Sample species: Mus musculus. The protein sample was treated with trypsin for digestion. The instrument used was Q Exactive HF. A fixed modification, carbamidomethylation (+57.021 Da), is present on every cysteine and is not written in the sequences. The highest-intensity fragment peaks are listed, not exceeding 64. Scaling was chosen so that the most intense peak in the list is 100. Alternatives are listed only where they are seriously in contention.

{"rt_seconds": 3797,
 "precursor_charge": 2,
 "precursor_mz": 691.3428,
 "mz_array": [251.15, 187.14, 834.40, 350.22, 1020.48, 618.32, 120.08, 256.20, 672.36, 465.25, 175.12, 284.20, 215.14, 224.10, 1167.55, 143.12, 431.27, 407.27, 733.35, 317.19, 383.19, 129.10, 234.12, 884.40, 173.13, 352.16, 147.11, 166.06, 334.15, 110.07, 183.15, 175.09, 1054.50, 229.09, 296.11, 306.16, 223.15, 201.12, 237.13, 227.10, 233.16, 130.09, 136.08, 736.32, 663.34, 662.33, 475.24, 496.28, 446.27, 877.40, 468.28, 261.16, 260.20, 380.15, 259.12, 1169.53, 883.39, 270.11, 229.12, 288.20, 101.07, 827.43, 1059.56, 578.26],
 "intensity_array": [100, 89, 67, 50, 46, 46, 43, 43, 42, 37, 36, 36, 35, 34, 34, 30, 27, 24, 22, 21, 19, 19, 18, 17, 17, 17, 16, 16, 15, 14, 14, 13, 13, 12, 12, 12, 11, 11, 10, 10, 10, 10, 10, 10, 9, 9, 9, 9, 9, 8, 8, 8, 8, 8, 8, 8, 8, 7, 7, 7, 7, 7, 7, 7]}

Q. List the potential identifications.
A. TIFWTDSQLDR
Reliability: very high, 99%
Close rivals: none

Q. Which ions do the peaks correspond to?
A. immonium Q (101.07), immonium F (120.08), y(1) (175.12), a(2) (187.14), b(2) (215.14), y(5) (618.32), y(6) (733.35), y(7) (834.40), y(8) (1020.48), y(9) (1167.55)

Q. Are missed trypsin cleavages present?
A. No missed sites.